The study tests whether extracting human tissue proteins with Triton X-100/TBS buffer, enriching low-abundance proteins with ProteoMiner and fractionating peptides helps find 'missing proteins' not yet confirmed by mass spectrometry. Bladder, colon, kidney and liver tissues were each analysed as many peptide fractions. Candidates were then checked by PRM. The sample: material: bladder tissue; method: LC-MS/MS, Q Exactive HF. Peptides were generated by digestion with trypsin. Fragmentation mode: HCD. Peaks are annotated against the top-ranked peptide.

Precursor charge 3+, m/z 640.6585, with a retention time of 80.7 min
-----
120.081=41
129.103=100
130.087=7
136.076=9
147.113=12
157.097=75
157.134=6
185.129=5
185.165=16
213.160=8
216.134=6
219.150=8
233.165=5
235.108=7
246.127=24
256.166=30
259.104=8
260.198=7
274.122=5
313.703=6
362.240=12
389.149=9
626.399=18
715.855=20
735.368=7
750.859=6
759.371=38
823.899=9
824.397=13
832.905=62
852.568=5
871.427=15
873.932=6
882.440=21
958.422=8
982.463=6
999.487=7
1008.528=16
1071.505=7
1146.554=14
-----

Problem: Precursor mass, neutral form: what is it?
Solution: Taking the proton mass 1.00728 off the m/z and then multiplying by 3 gives 1918.954 Da.

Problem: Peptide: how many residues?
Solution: Its length is 16 residues.

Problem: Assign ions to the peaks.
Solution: 129.103 [a1]; 157.097 [b1]; 832.905 [y14^2+]; 120.081 [imm F]; 759.371 [y13^2+]; 256.166 [b2]; 882.440 [y15^2+]; 715.855 [y12^2+]; 871.427 [y7]; 1146.554 [y9]; 824.397 [y14-NH3^2+]; 362.240 [y3]; 147.113 [y1]; 823.899 [y14-H2O^2+]; 259.104 [SGN internal]; 235.108 [FS internal]; 999.487 [y8]; 130.087 [y1-NH3]; 750.859 [y13-NH3^2+]; 216.134 [SK internal]; 982.463 [y8-NH3]; 873.932 [y15-NH3^2+]

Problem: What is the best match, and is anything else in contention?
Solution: {"(+43.01)-IVFSGNLFQHQEDSKK": "99%"}

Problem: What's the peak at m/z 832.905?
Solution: m/z 832.905 is due to y14^2+, that is, the last 14 residues (FSGNLFQHQEDSKK), charge 2+.